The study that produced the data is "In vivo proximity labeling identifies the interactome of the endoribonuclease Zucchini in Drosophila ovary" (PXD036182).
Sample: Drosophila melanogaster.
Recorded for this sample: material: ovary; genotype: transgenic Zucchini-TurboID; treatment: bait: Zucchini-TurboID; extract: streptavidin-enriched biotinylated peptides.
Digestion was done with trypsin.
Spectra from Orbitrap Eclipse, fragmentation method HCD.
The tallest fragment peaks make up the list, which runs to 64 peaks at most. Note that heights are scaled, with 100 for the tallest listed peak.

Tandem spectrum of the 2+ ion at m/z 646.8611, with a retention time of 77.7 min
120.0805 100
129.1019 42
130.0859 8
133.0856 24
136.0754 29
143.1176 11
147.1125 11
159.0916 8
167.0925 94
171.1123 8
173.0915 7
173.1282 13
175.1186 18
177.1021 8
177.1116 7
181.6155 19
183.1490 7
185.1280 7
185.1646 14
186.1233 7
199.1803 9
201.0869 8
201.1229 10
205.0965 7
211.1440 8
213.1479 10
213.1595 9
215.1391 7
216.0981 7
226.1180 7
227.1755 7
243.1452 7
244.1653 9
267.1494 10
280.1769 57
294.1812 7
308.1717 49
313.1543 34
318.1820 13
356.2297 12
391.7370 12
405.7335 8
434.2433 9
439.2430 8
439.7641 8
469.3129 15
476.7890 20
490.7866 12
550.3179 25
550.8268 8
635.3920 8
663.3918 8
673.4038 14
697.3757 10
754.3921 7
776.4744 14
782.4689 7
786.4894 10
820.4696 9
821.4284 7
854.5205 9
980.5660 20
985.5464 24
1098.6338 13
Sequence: H(cam)LGGKILGFFF (uncertain); else (cam)-HLGGKILGFFF (uncertain)
These differ only in where the modification sits.
Peak assignments under the best match: Imm-F at 120.0805, a1 at 167.0925, a2 at 280.1769, b2 at 308.1717, y2 at 313.1543, y9 at 985.5464, b9 at 980.5660, b7 at 776.4744, internal LGF at 318.1820, y10 at 1098.6338, b9^2 at 490.7866, internal LGGK at 356.2297, internal LG-28 at 143.1176, internal IL-28 at 199.1803, internal LG at 171.1123, internal GF-28 at 177.1021, b6 at 663.3918, internal GF at 205.0965, internal GGK at 243.1452, internal IL at 227.1755, internal GK at 186.1233